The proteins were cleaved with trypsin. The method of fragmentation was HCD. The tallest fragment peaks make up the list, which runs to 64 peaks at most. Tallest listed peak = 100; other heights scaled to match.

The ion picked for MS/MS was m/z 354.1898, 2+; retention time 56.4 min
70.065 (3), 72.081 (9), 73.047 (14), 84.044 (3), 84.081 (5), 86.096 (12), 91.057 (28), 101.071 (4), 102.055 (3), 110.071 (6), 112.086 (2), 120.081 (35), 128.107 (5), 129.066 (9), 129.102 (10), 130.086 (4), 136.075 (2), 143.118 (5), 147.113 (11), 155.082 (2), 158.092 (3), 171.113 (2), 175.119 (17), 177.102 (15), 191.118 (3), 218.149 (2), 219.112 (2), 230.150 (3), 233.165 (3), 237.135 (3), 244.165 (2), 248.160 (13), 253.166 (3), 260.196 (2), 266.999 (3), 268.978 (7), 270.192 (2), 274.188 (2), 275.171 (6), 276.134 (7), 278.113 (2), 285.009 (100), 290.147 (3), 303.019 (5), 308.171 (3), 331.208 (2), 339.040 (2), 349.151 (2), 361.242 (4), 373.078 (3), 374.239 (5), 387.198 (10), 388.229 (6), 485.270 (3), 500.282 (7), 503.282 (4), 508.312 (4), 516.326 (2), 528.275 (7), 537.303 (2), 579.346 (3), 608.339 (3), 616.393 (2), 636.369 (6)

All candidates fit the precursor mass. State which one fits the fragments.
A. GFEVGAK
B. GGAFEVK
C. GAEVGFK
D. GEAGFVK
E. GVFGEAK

Answer: A
Matched b and y ion counts: 5 for A, 1 for B, 2 for C, 1 for D and 2 for E.

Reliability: 0.98
Matched peaks: 120.081 -> imm(F), 177.102 -> a2+, 147.113 -> y1+, 129.102 -> y1-H2O+, 72.081 -> imm(V), 275.171 -> y3+, 374.239 -> y4+, 84.081 -> imm(K-NH3), 130.086 -> y1-NH3+, 503.282 -> y5+, 84.044 -> imm(E-H2O), 102.055 -> imm(E), 485.270 -> y5-H2O+, 218.149 -> y2+